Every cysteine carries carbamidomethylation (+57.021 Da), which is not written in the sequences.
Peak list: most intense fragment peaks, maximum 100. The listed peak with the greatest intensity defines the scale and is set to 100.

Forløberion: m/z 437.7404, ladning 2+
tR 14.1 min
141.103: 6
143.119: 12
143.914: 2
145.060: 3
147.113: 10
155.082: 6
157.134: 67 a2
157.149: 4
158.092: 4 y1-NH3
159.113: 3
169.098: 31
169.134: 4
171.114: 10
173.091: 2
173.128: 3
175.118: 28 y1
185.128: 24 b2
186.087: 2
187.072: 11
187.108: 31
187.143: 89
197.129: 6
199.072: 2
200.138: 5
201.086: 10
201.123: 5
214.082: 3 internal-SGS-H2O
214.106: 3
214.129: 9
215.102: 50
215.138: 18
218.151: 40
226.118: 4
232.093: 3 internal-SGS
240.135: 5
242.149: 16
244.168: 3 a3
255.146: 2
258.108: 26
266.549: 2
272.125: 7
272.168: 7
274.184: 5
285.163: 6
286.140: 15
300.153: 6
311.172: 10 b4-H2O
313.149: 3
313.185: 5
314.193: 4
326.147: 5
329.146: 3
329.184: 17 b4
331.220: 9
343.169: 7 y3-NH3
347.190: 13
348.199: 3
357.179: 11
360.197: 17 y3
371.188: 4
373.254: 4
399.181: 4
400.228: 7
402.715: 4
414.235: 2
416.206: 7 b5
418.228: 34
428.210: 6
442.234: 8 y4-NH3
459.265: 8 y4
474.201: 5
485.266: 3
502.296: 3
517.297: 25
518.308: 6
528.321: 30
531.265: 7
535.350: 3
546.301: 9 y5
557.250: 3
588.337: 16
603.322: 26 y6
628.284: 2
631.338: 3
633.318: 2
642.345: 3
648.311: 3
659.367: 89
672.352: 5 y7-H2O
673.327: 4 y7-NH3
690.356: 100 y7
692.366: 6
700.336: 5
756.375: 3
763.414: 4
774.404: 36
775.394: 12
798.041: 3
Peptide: ALSGSVGQR, probability 95%
PTMs: none; Explained intensity: 29%; Protein match: 6-phosphogluconate dehydrogenase, decarboxylating (gndA, A0A045JRG0); Taxon: Mycobacterium tuberculosis
Probable second peptide in the scan: VDAAVAEAK (2+, m/z 437.24): y1 147.113, b2 215.102, y2 218.151, b3 286.140, y3 347.190, b4 357.179, y4 418.228, y5 517.297, y6 588.337, y8 774.404

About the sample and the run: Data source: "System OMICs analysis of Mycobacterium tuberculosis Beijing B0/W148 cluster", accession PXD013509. Organism(s): Mycobacterium tuberculosis. Cells grown statically in Middlebrook 7H9 with OADC, bead-beating lysis, SDS/DTT, 1D SDS-PAGE, in-gel trypsin digestion (fractionated or total load), C18 cleanup; nano-LC C18 with Q Exactive HF, data-dependent top-25 HCD. Conditions of this sample: material: cells; medium: Middlebrook 7H9 with OADC; extract: whole-cell lysate, in-gel trypsin digest. Protein cleavage by trypsin.